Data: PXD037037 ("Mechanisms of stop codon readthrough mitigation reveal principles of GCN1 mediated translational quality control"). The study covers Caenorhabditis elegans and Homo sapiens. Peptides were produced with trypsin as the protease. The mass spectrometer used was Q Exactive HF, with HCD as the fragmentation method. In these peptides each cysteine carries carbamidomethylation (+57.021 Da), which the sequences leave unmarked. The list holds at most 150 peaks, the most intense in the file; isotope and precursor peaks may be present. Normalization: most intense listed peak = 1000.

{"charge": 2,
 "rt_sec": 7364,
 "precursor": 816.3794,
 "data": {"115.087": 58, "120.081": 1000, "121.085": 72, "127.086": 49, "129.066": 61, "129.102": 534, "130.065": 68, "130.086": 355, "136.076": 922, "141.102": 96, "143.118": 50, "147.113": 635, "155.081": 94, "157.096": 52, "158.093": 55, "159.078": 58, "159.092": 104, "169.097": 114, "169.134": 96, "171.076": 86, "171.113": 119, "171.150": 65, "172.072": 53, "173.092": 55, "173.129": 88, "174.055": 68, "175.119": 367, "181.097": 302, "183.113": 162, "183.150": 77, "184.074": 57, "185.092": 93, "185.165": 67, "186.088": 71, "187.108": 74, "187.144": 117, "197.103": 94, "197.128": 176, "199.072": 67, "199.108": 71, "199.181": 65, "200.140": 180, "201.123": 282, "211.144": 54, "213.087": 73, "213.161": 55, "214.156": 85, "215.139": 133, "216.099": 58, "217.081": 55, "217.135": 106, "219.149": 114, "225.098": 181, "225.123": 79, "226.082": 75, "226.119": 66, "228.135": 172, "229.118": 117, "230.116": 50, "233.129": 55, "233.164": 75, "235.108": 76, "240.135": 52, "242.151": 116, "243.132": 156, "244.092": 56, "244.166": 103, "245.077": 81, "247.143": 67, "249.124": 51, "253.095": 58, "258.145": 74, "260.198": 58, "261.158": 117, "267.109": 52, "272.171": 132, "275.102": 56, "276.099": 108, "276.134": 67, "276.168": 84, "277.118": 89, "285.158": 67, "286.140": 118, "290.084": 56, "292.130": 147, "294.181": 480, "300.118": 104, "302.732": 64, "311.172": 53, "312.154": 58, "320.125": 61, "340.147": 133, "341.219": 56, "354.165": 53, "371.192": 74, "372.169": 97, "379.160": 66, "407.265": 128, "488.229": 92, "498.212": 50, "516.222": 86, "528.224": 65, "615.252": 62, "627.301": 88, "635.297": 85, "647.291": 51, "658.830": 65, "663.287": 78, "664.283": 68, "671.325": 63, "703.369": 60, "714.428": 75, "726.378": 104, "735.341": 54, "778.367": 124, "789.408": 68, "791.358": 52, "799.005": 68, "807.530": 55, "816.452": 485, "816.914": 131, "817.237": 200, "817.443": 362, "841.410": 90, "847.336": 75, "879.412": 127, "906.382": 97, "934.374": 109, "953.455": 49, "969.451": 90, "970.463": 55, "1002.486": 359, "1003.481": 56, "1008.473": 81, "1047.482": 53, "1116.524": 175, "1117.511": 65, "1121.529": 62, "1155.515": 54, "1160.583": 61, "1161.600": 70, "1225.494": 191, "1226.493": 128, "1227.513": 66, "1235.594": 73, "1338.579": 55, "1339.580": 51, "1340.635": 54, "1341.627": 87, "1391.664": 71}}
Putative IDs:
1. YQSHFQDFGDIFK, probability 99%
Chemical formula: C77H102N18O22 | Precursor mass error: +1.6 ppm | Organism: Caenorhabditis elegans | Stretches of unproven order: Y1-Q2, F8-D10
Peak identities:
147.113 y1 +K
294.181 y2 +F
407.265 y3 +I
726.378 y6 +FGD
841.410 y7 +D
969.451 y8 +Q
1116.524 y9 +F
627.301 y10^2+ +H
1340.635 y11 +S
292.130 b2 +YQ
379.160 b3 +S
516.222 b4 +H
663.287 b5 +F
791.358 b6 +Q
906.382 b7 +D
1225.494 b10 +FGD
1338.579 b11 +I
129.102 y1-H2O
130.086 y1-NH3
276.168 y2-H2O
1235.594 y10-H2O
275.102 b2-NH3
498.212 b4-H2O
488.229 a4
635.297 a5
286.140 internal GDI
320.125 internal DFG
372.169 internal SHF
528.224 internal HFQD
120.081 immonium F
136.076 immonium Y
121.085 immonium F iso1
1226.493 b10 iso1
1339.580 b11 iso1
1341.627 y11 iso1